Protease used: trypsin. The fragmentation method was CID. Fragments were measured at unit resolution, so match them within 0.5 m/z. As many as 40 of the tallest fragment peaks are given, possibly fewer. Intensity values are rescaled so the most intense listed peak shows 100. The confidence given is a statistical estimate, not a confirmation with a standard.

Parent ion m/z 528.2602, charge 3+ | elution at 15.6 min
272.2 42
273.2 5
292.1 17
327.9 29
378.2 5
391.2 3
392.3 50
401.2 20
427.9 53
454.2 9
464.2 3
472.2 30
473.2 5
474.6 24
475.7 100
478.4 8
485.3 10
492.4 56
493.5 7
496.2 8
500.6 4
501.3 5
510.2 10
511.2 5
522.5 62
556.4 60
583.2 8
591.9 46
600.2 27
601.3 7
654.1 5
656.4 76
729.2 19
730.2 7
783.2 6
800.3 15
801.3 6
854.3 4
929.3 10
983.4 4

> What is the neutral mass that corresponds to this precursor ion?
Neutral mass: 1581.759 Da; formula: (m/z − 1.00728) × 3.

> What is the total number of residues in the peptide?
The peptide has 12 residues.

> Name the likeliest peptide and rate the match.
(tmt)-SHEAEAEQAEPR - very strong

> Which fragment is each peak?
y2 at 272.2, y3 at 401.2, y4 at 472.2, y5 at 600.2, y6 at 729.2, y7 at 800.3, y8 at 929.3, y9++ at 500.6, b2 at 454.2, b3++ at 292.1, b4++ at 327.9, b5++ at 392.3, b6 at 854.3, b6++ at 427.9, b7 at 983.4, b7++ at 492.4, b8++ at 556.4, b9++ at 591.9, b10++ at 656.4, precursor-H2O+++ at 522.5, y4 isotope at 473.2, y5 isotope at 601.3, y6 isotope at 730.2, y7 isotope at 801.3

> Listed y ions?
y2, y3, y4, y5, y6, y7, y8 and y9.

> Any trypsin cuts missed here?
There are none.

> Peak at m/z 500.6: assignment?
Peak m/z 500.6 -> y9++: the last 9 residues (AEAEQAEPR), charge 2+.

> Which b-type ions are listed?
b2, b3, b4, b5, b6, b7, b8, b9 and b10.